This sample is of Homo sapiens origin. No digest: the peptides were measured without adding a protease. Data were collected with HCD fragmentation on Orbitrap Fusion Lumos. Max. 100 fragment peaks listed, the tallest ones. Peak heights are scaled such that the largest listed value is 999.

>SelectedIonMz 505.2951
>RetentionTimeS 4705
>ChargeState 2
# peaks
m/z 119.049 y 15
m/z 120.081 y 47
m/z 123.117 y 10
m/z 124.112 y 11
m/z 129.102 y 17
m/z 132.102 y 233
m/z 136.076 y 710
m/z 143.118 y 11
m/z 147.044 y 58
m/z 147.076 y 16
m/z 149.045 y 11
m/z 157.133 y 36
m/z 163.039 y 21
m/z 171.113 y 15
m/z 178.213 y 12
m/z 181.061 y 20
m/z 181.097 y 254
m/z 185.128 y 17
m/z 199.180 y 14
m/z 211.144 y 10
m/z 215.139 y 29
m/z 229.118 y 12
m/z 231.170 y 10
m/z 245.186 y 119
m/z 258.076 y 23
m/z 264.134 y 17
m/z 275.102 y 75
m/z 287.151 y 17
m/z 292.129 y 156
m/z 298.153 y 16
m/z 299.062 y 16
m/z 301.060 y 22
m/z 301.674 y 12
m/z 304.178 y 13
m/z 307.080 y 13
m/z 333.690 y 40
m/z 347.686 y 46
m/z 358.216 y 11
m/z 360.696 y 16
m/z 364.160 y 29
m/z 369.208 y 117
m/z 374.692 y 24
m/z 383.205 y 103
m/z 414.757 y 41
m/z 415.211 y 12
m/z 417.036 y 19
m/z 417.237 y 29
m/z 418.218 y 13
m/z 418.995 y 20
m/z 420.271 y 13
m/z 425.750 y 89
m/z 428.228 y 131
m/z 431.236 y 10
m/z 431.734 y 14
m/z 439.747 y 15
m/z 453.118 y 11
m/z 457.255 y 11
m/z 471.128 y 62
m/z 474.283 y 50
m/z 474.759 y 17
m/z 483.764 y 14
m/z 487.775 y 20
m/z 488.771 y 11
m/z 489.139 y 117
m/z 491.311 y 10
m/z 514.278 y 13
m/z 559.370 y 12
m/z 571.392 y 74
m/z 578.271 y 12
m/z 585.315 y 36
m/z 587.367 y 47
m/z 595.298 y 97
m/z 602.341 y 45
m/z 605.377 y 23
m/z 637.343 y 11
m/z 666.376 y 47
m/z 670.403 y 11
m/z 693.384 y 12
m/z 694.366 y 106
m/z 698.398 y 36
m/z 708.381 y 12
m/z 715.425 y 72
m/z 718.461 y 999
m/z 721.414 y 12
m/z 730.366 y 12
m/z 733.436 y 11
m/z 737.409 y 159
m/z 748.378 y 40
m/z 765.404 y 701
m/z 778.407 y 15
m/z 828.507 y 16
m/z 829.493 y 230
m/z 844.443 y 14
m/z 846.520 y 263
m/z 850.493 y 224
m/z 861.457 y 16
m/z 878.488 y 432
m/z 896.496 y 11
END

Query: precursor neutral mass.
First m/z − 1.00728, then × 2: 1008.576 Da.

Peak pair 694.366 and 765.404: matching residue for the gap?
Measured gap 71.038 versus residue mass 71.037: a match to alanine (A).

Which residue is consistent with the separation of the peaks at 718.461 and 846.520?
It works out to 128.059, which fits glutamine (Q) (residue mass 128.059).

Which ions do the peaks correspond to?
[(132.102, "y(1)"), (245.186, "y(2)"), (571.392, "y(5)"), (718.461, "y(6)"), (846.520, "y(7)"), (292.129, "b(2)"), (595.298, "b(4)"), (298.153, "b(4)(2+)"), (694.366, "b(5)"), (347.686, "b(5)(2+)"), (765.404, "b(6)"), (383.205, "b(6)(2+)"), (878.488, "b(7)"), (439.747, "b(7)(2+)"), (829.493, "y(7)-NH3"), (275.102, "b(2)-NH3"), (578.271, "b(4)-NH3"), (748.378, "b(6)-NH3"), (374.692, "b(6)-NH3(2+)"), (861.457, "b(7)-NH3"), (431.236, "b(7)-NH3(2+)"), (264.134, "a(2)"), (666.376, "a(5)"), (737.409, "a(6)"), (850.493, "a(7)"), (143.118, "VA-CO internal"), (157.133, "AL-CO internal"), (171.113, "VA internal"), (185.128, "AL internal"), (304.178, "FR internal"), (474.283, "FRVA internal"), (120.081, "imm F"), (136.076, "imm Y")]

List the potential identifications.
YQFRVALL, probability 99%